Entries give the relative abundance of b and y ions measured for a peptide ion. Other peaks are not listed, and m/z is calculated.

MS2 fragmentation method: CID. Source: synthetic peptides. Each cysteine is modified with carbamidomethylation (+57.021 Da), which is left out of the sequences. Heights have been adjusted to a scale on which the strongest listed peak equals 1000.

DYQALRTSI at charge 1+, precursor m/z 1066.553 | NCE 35
> 320.182/2 = y(3)
> 407.156/21 = b(3)
> 476.283/9 = y(4)
> 478.193/43 = b(4)
> 589.367/10 = y(5)
> 591.277/19 = b(5)
> 660.404/14 = y(6)
> 747.378/70 = b(6)
> 788.462/17 = y(7)
> 848.426/19 = b(7)
> 935.458/30 = b(8)
> 951.526/1000 = y(8)

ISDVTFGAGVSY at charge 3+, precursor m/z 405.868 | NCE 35
> 182.081/272 = y(1)
> 201.123/1000 = b(2)
> 269.113/186 = y(2)
> 316.150/183 = b(3)
> 368.182/5 = y(3)
> 415.219/5 = b(4)
> 425.203/360 = y(4)
> 496.240/1 = y(5)
> 516.266/23 = b(5)
> 553.262/1 = y(6)
> 663.335/3 = b(6)
> 720.356/2 = b(7)
> 801.378/2 = y(8)
> 900.446/3 = y(9)
> 947.483/7 = b(10)
> 1015.473/10 = y(10)
> 1034.515/1 = b(11)

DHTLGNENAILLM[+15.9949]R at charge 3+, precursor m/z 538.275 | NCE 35
> 175.119/20 = y(1)
> 177.574/1 = b(3)++
> 218.123/8 = y(3)++
> 234.116/1 = b(4)++
> 253.093/13 = b(2)
> 274.665/88 = y(4)++
> 319.648/3 = b(6)++
> 322.154/131 = y(2)
> 331.207/217 = y(5)++
> 354.141/8 = b(3)
> 366.725/48 = y(6)++
> 384.170/50 = b(7)++
> 423.747/79 = y(7)++
> 435.238/582 = y(3)
> 441.191/107 = b(8)++
> 467.225/97 = b(4)
> 476.710/546 = b(9)++
> 488.268/39 = y(8)++
> 524.246/546 = b(5)
> 545.290/5 = y(9)++
> 548.323/1000 = y(4)
> 573.800/35 = y(10)++
> 589.794/528 = b(11)++
> 630.342/14 = y(11)++
> 638.289/68 = b(6)
> 646.336/168 = b(12)++
> 661.407/480 = y(5)
> 680.866/19 = y(12)++
> 719.853/82 = b(13)++
> 732.444/91 = y(6)
> 749.396/9 = y(13)++
> 767.332/60 = b(7)
> 846.487/35 = y(7)
> 881.375/38 = b(8)
> 952.412/273 = b(9)
> 975.529/1 = y(8)
> 1065.496/66 = b(10)
> 1178.580/4 = b(11)